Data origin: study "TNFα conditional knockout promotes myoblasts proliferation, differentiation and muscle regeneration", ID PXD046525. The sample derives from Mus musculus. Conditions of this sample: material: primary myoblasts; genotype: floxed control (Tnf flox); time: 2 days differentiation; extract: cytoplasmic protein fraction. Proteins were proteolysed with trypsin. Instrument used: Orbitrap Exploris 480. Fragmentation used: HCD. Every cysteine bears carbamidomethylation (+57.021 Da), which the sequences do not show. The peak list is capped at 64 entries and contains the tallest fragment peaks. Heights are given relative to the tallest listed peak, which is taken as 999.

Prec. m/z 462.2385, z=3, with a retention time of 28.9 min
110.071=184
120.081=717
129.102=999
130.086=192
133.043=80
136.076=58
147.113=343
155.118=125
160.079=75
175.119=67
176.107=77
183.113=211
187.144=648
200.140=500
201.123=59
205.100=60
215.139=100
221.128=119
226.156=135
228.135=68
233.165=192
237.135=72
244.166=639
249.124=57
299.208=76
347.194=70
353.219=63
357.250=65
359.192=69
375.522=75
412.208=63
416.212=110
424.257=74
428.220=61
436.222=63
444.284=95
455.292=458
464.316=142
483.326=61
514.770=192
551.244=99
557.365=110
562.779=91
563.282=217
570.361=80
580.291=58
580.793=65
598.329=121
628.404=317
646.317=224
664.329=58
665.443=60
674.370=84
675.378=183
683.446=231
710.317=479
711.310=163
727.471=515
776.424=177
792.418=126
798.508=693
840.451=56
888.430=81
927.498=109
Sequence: FIHVSHLN[+0.9840]ASMK [more likely than not]
Neutral mass: 1383.694 Da
Peak assignments: 110.071 immonium H | 120.081 immonium F | 129.102 y1-H2O+ | 130.086 y1-NH3+ | 147.113 y1+ | 233.165 a2+ | 375.522 y10+++ | 436.222 y4+ | 551.244 y5+ | 562.779 y10++ | 646.317 y6-H2O+ | 664.329 y6+ | 888.430 y8+